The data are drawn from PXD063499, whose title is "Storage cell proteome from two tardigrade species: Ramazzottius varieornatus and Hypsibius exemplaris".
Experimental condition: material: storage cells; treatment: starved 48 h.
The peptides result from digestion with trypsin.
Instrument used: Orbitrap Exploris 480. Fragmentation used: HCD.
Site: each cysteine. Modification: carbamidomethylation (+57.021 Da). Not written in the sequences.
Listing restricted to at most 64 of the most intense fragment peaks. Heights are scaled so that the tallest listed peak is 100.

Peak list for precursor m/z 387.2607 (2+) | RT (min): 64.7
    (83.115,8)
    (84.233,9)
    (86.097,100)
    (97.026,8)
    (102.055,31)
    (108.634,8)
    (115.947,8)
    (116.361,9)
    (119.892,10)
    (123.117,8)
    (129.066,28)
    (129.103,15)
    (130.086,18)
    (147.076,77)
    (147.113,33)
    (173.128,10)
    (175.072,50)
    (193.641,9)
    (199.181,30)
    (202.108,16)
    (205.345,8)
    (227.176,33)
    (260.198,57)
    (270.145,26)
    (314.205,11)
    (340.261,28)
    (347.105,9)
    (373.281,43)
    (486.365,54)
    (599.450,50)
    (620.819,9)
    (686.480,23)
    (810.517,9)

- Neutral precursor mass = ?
  772.507 Da, from (m/z − 1.00728) × 2.

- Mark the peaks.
  86.10 imm. L/I | 147.08 a2 | 260.20 y2 | 486.37 y4 | 175.07 b2 | 599.45 y5 | 373.28 y3 | 147.11 y1 | 227.18 int. LI | 199.18 int. LI-CO | 340.26 int. LII | 270.15 b3-H2O | 686.48 y6 | 130.09 y1-NH3 | 129.10 y1-H2O | 314.21 int. SLI

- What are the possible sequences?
  1. SSLIILK [good]

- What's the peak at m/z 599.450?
  m/z 599.450 corresponds to y5, i.e. the last 5 residues (LIILK), charge 1+.

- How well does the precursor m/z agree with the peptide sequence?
  Theoretical m/z 387.2602; mass error +1.3 ppm.